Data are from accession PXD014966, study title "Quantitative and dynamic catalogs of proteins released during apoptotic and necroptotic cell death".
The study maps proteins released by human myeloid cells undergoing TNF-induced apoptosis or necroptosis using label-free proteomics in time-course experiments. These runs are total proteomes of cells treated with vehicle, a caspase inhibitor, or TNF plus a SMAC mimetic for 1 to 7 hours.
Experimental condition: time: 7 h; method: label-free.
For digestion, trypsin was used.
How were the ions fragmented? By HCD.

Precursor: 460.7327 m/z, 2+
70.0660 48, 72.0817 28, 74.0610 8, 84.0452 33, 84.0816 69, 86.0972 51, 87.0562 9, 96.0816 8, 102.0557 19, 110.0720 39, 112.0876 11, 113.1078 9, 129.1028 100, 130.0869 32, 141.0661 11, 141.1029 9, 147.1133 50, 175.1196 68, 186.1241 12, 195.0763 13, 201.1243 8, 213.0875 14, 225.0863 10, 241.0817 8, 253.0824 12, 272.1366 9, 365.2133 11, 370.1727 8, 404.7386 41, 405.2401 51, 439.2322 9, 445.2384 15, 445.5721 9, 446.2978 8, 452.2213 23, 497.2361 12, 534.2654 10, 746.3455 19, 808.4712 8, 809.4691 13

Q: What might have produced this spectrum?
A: RDYVPDR
Conf.: probable, 95%

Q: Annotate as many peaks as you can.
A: 175.1196 [y1+], 272.1366 [b2+], 534.2654 [b4+], 746.3455 [b6+], 370.1727 [y3-NH3+], 452.2213 [precursor-NH3++], 70.0660 [imm. P], 72.0817 [imm. V], 112.0876 [imm. R-NH3]

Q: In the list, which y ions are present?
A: y1.

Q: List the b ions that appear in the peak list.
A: b2, b4 and b6.

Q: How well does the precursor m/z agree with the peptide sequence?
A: Calculation gives m/z 460.7329, hence an error of -0.4 ppm.

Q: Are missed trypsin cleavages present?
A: Uncut after R1; total 1.